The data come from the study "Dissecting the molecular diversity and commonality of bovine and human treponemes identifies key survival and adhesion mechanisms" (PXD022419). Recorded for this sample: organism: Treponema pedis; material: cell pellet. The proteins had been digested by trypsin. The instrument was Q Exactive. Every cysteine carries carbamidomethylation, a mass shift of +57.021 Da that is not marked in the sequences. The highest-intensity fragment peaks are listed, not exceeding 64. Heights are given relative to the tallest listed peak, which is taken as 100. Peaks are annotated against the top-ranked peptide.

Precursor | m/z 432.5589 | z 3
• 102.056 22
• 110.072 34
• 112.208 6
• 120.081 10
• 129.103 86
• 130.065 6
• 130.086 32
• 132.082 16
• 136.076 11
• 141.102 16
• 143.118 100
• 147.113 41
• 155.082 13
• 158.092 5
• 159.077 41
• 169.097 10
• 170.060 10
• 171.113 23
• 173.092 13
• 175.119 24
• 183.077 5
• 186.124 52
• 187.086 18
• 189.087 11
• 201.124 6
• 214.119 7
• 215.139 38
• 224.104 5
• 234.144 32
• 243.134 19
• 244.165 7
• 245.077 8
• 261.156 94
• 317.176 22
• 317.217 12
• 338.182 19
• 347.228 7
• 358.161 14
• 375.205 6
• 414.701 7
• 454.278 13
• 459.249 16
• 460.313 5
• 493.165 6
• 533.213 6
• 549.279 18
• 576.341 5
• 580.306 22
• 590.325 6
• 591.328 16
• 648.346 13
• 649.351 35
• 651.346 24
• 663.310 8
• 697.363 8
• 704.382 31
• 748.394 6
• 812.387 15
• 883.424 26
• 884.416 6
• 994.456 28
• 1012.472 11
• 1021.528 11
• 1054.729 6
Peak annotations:
147.113 y1 +K
317.217 y3 +GL
454.278 y4 +H
697.363 y6 +NE
812.387 y7 +D
883.424 y8 +A
1012.472 y9 +E
171.113 b2 +AV
129.103 y1-H2O
130.086 y1-NH3
994.456 y9-H2O
143.118 a2
102.056 immonium E
110.072 immonium H
Peptide call: AVIEADNEHGLK (prob. 99%)
Modified residues: none | Calculated monoisotopic mass: 1294.6517 Da | Precursor error: +2.4 ppm | Share of listed intensity explained: 36% | Bonds covered: 8 of 11 | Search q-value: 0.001 | Source protein: Small ribosomal subunit protein uS2 (rpsB, S5ZWA0) | Termini: one end was not made by the enzyme